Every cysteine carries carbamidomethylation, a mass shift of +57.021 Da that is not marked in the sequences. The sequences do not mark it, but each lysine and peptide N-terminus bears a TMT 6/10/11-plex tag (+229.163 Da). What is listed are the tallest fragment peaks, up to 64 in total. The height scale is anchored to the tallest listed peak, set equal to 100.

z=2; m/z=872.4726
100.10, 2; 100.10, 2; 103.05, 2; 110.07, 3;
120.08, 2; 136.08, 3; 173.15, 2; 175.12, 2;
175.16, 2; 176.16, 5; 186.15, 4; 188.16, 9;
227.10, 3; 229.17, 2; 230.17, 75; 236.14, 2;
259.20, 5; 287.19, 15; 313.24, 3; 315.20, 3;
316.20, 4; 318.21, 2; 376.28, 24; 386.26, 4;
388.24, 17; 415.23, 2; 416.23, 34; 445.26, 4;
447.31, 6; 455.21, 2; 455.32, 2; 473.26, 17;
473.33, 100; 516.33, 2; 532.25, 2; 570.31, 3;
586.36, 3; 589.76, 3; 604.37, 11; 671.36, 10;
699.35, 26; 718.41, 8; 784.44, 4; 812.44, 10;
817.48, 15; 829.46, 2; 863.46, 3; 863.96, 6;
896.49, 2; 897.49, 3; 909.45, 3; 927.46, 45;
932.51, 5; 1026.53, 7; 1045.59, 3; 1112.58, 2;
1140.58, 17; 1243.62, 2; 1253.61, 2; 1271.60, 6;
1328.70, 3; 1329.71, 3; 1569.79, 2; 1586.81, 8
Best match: GEGPELDVNMPK (prob. 0.99)
Mods: only the fixed ones | Chemical formula: C70[13C]8H128N16[15N]2O24S | Theoretical neutral mass: 1742.9279 Da | Precursor error: +1.6 ppm | Share of listed intensity explained: 83% | Cleavages seen: 11 of 11 | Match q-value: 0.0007 | Protein: AHNAK nucleoprotein (Ahnak, E9Q616) | Residues: 1012-1023 | Organism: Mus musculus | Neutral mass: 1742.931 Da | Order not shown by the fragments: none
Assignments: y2 (473.33), whole tag (230.17), b7 (927.46), b2 (416.23), b5 (699.35), y1 (376.28), a2 (388.24), b9 (1140.58), b3 (473.26), b1 (287.19), y5 (817.48), y3 (604.37), b6 (812.44), a5 (671.36), y4 (718.41), b8 (1026.53), precursor-17^2 (863.96), a1 (259.20), y6 (932.51), a6 (784.44), a3 (445.26), PE internal (227.10), y7 (1045.59), y10+i (1329.71), y10 (1328.70), b7-18 (909.45), precursor-18^2 (863.46), y3-18 (586.36), b4 (570.31), PELD internal (455.21), y2-18 (455.32), a9 (1112.58), b10-18 (1253.61)

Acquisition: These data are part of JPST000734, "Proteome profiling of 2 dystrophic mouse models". The sample was taken from Mus musculus. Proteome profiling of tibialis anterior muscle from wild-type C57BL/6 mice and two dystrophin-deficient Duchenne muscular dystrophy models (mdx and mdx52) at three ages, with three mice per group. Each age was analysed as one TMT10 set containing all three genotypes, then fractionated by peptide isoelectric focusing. Experimental condition: strain: C57BL/6 background; material: tibialis anterior muscle; health: mixed: healthy and Duchenne muscular dystrophy models; time: 16 weeks of age; multiplexed genotypes: wild type, mdx, mdx52 (3 mice each); fraction: IEF fraction 25. Digest: trypsin. These are HCD spectra acquired on Q Exactive.